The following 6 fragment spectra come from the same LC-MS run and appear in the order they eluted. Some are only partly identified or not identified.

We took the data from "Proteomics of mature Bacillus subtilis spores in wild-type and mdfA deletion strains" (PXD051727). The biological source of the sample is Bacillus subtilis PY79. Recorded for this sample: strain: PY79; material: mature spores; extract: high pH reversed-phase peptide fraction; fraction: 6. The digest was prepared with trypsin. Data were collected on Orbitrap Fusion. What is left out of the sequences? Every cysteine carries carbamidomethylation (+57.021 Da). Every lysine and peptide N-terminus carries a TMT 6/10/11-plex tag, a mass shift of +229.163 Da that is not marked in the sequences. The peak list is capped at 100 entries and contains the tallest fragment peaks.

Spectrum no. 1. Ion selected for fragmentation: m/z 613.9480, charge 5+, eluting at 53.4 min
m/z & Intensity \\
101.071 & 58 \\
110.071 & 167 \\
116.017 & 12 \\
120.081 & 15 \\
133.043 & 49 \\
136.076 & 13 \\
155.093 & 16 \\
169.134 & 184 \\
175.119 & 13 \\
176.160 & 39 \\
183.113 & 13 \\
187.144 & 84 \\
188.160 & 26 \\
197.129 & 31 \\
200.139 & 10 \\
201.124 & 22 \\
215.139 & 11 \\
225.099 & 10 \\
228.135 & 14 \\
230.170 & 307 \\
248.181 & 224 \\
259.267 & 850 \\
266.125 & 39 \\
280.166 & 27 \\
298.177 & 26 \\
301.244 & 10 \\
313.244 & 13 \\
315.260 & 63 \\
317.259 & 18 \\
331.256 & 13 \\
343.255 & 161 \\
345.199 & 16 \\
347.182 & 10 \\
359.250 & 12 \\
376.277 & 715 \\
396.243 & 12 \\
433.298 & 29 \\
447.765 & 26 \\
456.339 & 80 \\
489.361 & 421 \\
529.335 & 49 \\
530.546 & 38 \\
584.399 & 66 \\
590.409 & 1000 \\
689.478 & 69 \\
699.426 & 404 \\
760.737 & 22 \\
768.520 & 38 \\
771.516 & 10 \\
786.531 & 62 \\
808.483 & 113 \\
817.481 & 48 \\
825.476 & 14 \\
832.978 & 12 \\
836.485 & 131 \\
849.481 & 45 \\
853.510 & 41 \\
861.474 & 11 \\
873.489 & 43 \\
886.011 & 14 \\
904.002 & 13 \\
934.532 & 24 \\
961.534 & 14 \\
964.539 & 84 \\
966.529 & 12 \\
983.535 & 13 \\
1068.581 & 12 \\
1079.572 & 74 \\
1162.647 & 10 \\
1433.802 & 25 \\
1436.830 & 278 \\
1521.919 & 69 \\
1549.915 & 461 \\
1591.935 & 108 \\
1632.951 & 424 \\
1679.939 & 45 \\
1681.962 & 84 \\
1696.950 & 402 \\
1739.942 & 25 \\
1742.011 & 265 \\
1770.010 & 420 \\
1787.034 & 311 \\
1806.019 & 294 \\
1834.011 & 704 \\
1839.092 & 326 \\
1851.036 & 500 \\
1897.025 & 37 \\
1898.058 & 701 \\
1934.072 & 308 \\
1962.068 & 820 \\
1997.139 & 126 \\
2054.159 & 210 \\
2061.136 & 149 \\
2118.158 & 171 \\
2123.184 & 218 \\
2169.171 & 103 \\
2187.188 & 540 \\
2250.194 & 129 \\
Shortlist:
  IIQDHQDKLM[+15.9949]HQVGCPVTIK with an M+2 precursor 98%
Calculated mass: 3062.6978 Da | Protein match: Homoserine dehydrogenase (hom, P19582) | Protein's organism: Bacillus subtilis | Order not shown by the fragments: none
Peaks accounted for: {"y1": 376.277, "y2": 489.361, "y3": 590.409, "y4": 689.478, "y5": 786.531, "b1": 343.255, "b2": 456.339, "b3": 584.399, "b4": 699.426, "b5": 836.485, "b6": 964.539, "b7": 1079.572, "b8": 1436.830, "b9": 1549.915, "b10": 1696.950, "b11": 1834.011, "b12": 1962.068, "b13": 2061.136, "b14": 2118.158, "y1-17": 359.250, "y5-18": 768.520, "b10-64": 1632.951, "b10-17": 1679.939, "b11-64": 1770.010, "b13-64": 1997.139, "b14-64": 2054.159, "a1": 315.260, "a9": 1521.919, "a11": 1806.019, "a12": 1934.072, "PV-28 internal": 169.134, "VT-18 internal": 183.113, "TI-28 internal": 187.144, "PV internal": 197.129, "QV-28 internal": 200.139, "VT internal": 201.124, "TI internal": 215.139, "QV internal": 228.135, "HQ internal": 266.125, "PVT-18 internal": 280.166, "PVT internal": 298.177, "immonium Q": 101.071, "immonium H": 110.071, "immonium C(cam)": 133.043, "whole tag": 230.170}

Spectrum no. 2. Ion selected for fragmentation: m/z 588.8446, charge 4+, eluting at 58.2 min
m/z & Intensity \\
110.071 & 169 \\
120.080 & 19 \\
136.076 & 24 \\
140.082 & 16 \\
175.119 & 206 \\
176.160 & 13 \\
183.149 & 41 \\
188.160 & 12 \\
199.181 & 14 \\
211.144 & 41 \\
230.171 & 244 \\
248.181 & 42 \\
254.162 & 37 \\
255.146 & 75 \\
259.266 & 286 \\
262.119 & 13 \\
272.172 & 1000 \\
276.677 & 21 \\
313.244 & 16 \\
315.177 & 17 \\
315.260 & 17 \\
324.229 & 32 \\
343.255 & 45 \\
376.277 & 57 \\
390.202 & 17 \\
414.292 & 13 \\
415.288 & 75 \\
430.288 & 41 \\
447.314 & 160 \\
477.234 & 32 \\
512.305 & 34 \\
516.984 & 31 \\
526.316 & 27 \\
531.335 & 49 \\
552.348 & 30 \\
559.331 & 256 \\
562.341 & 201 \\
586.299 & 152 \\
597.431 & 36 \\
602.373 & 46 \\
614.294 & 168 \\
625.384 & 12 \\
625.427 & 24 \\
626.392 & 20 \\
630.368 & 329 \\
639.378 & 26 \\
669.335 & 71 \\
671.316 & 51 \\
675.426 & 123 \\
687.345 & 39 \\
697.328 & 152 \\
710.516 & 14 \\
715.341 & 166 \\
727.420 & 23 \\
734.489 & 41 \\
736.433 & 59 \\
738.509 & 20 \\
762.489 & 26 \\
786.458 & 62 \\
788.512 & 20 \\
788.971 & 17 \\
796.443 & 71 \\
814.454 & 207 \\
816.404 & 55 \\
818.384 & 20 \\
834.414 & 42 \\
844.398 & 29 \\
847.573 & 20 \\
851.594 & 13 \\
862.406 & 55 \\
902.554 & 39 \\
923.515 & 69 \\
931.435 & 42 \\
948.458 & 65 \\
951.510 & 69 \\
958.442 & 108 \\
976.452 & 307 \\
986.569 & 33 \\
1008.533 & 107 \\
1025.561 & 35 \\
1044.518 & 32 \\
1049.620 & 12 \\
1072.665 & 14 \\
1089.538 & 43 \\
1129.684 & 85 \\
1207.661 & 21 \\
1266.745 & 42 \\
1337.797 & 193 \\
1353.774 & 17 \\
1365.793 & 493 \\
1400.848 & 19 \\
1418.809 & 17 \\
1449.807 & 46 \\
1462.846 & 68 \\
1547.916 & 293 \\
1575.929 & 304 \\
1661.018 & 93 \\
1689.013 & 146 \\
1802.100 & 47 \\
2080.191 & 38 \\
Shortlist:
  LSEAPSHGKPIILYDPR with an M+1 precursor 99%
Calculated mass: 2350.3415 Da | Protein match: Sporulation initiation inhibitor protein Soj (soj, P37522) | Protein's organism: Bacillus subtilis | Order not shown by the fragments: Y14-D15
Peaks accounted for: {"y1": 175.119, "y2": 272.172, "y8": 986.569, "y10": 1400.848, "b1": 343.255, "b2": 430.288, "b3": 559.331, "b4": 630.368, "b5": 727.420, "b6": 814.454, "b7": 951.510, "b8": 1008.533, "b9": 1365.793, "b10": 1462.846, "b11": 1575.929, "b12": 1689.013, "b13": 1802.100, "b15": 2080.191, "y2-18": 254.162, "y2-17": 255.146, "b6-18": 796.443, "a1": 315.260, "a3": 531.335, "a4": 602.373, "a6": 786.458, "a7": 923.515, "a9": 1337.797, "a12": 1661.018, "PI-28 internal": 183.149, "PI internal": 211.144, "PII internal": 324.229, "GK internal": 415.288, "HGK internal": 552.348, "GKPI internal": 625.427, "SHGK internal": 639.378, "PSHGK internal": 736.433, "immonium H": 110.071, "immonium Y": 136.076, "whole tag": 230.171}

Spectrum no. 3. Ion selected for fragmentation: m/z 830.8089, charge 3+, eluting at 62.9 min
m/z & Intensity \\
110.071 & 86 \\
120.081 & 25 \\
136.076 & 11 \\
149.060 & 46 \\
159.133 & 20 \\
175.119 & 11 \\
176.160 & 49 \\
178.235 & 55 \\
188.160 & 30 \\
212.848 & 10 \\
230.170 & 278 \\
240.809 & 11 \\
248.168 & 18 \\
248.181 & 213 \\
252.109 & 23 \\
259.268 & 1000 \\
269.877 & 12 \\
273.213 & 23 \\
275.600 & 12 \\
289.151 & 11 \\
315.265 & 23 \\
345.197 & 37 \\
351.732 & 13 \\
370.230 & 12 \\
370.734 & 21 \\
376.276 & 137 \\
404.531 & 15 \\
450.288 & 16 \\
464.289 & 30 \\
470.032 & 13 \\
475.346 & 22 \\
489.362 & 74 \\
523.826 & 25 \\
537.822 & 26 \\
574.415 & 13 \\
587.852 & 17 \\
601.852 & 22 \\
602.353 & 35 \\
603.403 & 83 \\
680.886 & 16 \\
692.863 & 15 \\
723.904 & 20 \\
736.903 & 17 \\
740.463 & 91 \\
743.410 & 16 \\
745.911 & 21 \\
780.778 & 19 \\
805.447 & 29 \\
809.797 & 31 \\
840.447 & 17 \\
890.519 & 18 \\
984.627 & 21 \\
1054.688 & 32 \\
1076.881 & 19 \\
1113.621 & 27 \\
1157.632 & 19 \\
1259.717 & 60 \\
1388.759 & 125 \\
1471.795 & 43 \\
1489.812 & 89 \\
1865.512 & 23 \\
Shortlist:
  DKPQFQGETFIHNLK with an M+1 precursor 99%
Calculated mass: 2488.4047 Da | Protein match: Uncharacterized oxidoreductase YccK (yccK, P46905) | Protein's organism: Bacillus subtilis | Order not shown by the fragments: P3-Q4, F10-I11
Peaks accounted for: {"y1": 376.276, "y2": 489.362, "y3": 603.403, "y4": 740.463, "y4(2+)": 370.734, "b1": 345.197, "b2(2+)": 351.732, "b4(2+)": 464.289, "b5(2+)": 537.822, "b6(2+)": 601.852, "b7": 1259.717, "b8": 1388.759, "b9": 1489.812, "b9-18": 1471.795, "immonium H": 110.071, "immonium F": 120.081, "whole tag": 230.170, "b6(2+) iso1": 602.353}

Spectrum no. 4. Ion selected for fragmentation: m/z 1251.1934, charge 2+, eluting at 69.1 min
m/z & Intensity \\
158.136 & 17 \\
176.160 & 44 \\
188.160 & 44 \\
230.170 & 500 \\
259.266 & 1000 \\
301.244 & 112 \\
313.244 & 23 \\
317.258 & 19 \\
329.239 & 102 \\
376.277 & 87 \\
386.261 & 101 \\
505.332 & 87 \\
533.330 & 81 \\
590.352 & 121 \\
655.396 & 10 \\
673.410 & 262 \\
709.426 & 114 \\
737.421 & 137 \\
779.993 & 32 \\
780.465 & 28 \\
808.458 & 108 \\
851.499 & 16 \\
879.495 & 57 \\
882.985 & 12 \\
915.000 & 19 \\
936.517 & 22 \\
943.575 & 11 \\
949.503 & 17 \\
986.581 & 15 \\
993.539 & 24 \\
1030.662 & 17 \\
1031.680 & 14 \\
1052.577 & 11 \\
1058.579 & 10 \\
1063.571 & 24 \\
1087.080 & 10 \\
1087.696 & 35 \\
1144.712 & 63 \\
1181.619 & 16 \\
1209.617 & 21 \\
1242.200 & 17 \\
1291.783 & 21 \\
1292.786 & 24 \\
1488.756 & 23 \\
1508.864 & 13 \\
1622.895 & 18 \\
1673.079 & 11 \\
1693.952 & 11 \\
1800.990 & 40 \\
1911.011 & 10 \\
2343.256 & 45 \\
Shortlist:
  VGFGFAAGGSEFGGKPAEK with an M+1 precursor 99%
Calculated mass: 2499.3730 Da | Protein match: Uncharacterized spore protein YtfJ (ytfJ, O34806) | Protein's organism: Bacillus subtilis | Order not shown by the fragments: S10-E11, P16-E18
Peaks accounted for: {"y1": 376.277, "y4": 673.410, "y5": 1030.662, "y6": 1087.696, "y7": 1144.712, "y8": 1291.783, "b1": 329.239, "b2": 386.261, "b3": 533.330, "b4": 590.352, "b5": 737.421, "b6": 808.458, "b7": 879.495, "b8": 936.517, "b9": 993.539, "b11": 1209.617, "y4-18": 655.396, "a1": 301.244, "a3": 505.332, "a5": 709.426, "a6": 780.465, "a7": 851.499, "a11": 1181.619, "whole tag": 230.170, "y8 iso1": 1292.786}

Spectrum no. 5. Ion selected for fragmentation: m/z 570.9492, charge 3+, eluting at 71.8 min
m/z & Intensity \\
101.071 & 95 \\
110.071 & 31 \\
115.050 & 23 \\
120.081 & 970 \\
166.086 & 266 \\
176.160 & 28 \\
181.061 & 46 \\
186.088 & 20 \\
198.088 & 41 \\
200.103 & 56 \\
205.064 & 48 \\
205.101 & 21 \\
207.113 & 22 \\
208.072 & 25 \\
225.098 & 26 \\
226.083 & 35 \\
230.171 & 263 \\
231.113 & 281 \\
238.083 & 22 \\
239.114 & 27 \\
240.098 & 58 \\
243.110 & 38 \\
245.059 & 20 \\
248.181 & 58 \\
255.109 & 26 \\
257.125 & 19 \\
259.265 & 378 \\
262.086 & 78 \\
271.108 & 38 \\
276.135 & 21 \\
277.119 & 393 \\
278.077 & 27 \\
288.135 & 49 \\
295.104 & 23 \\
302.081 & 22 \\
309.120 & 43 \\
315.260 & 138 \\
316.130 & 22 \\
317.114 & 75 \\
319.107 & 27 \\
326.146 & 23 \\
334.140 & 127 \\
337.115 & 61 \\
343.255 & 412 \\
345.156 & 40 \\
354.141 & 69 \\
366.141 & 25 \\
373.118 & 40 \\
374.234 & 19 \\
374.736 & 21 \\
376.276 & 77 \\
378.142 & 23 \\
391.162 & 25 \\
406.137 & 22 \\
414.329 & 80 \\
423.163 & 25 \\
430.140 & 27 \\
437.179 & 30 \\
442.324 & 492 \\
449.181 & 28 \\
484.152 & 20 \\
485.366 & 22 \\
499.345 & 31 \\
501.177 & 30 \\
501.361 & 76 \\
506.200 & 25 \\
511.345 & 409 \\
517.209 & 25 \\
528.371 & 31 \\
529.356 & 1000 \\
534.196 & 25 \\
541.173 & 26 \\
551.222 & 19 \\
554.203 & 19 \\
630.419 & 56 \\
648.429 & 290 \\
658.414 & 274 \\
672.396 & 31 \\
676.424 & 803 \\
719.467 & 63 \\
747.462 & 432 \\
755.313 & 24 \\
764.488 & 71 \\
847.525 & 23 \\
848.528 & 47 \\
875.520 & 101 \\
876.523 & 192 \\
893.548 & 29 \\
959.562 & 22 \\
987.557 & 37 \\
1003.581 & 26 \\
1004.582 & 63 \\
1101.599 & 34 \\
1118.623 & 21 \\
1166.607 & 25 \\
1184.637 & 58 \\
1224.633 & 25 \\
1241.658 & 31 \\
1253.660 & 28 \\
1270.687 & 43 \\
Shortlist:
  LVSFAEQQMGGGQ[-17.0265]F 30%
  LVSFAEQQ[-17.0265]MGGGQF 15%
  LVSFAEQ[-17.0265]QMGGGQF 10%
  other 45%
Peaks accounted for (best match): {"y1": 166.086, "y2": 277.119, "y3": 334.140, "y4": 391.162, "b1": 343.255, "b2": 442.324, "b3": 529.356, "b4": 676.424, "b5": 747.462, "y3-18": 316.130, "y3-17": 317.114, "b3-18": 511.345, "b4-18": 658.414, "a1": 315.260, "a2": 414.329, "a3": 501.361, "a4": 648.429, "a5": 719.467, "GG internal": 115.050, "GGQ[-17.0265] internal": 226.083, "QQ internal": 257.125, "EQQM internal": 517.209, "immonium Q": 101.071, "immonium F": 120.081, "whole tag": 230.171}

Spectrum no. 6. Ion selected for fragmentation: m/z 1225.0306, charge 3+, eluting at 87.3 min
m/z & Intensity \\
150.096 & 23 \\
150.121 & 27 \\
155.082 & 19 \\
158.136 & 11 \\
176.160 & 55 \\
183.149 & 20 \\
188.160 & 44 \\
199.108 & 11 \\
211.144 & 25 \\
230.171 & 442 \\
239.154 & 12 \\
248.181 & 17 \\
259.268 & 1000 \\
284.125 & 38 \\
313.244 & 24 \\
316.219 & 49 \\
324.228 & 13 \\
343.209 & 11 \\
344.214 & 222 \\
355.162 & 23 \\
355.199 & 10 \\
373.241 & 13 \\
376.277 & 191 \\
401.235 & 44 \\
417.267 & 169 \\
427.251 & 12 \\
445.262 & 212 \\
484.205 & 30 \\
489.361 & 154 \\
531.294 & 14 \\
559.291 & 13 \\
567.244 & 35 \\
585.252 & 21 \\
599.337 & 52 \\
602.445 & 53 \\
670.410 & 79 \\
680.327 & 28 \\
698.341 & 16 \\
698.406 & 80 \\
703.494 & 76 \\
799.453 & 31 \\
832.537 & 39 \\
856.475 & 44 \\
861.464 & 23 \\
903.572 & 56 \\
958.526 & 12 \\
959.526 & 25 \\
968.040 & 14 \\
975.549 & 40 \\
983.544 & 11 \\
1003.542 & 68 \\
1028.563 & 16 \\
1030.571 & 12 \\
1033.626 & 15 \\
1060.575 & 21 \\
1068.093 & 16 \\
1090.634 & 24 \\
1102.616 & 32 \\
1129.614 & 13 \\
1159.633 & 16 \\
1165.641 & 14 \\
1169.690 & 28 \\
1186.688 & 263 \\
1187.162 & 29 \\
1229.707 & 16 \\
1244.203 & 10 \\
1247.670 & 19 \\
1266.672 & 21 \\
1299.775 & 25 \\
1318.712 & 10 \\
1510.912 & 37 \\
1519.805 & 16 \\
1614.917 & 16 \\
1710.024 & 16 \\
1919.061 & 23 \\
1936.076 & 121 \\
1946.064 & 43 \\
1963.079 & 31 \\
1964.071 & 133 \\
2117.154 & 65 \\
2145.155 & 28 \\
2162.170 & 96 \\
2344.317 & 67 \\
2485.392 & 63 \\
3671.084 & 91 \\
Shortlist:
  NTPGVTGFVGSAGSGSKPTPLLPGEAETILK with an M+3 precursor 99%
Calculated mass: 3669.0598 Da | Protein match: Transcription termination/antitermination protein NusG (nusG, Q06795) | Protein's organism: Bacillus subtilis | Order not shown by the fragments: P3-G4, S11-K17, T19-P20, P23-E25
Peaks accounted for: {"y1": 376.277, "y2": 489.361, "y3": 602.445, "y4": 703.494, "y5": 832.537, "y6": 903.572, "y9": 1186.688, "y10": 1299.775, "b1": 344.214, "b2": 445.262, "b4": 599.337, "b5": 698.406, "b6": 799.453, "b7": 856.475, "b8": 1003.542, "b9": 1102.616, "b10": 1159.633, "b17": 1963.079, "b18(2+)": 1030.571, "b20(2+)": 1129.614, "b2-18": 427.251, "a1": 316.219, "a2": 417.267, "a5": 670.410, "a8": 975.549, "PGE internal": 284.125, "PLL internal": 324.228, "PGEA internal": 355.162, "TPGV internal": 355.199, "PGEAE internal": 484.205, "PGVTGF internal": 559.291, "PGEAET internal": 585.252, "whole tag": 230.171, "b17 iso1": 1964.071}